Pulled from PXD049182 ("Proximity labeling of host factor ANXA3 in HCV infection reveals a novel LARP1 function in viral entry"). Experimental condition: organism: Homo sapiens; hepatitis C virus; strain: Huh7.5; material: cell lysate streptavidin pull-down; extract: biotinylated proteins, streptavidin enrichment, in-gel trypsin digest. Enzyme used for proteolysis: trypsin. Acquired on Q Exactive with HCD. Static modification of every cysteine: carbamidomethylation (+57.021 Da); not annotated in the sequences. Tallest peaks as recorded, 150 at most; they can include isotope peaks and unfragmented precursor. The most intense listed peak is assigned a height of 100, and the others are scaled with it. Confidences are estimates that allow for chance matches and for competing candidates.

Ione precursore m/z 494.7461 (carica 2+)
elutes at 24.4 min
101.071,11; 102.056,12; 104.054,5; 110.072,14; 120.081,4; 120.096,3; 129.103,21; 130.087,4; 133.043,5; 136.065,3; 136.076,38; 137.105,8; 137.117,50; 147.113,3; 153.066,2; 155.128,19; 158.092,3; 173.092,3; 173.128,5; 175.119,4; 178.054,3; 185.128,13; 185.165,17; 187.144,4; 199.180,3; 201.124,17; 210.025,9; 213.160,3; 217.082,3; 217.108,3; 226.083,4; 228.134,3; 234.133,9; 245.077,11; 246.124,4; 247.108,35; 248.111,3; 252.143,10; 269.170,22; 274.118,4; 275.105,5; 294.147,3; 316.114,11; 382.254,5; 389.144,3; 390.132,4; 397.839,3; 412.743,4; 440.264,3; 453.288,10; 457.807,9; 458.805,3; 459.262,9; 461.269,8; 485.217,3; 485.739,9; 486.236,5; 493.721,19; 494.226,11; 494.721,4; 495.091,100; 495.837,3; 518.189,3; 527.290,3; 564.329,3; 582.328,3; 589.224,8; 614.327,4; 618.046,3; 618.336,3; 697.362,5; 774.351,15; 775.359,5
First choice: QYDEALNK(+8)
Chance of being right: 0.99
Molecular formula: C36[13C]6H65N9[15N]2O16
Theoretical neutral mass: 987.4753 Da
Error: +2.4 ppm
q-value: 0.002
Residues the ladder does not order: Q1-Y2
Fragment matches:
101.071 → a1
102.056 → E immonium
136.076 → Y immonium
137.117 → y1-H2O
155.128 → y1
252.143 → y2-NH3
269.170 → y2
274.118 → b2-H2O
275.105 → b2-NH3
316.114 → int(DEA)
382.254 → y3
389.144 → b3-H2O
390.132 → b3-NH3
453.288 → y4
485.739 → precursor-H2O^2
486.236 → precursor-H2O^2 13C
518.189 → b4-H2O
564.329 → y5-H2O
582.328 → y5
589.224 → b5-H2O
697.362 → y6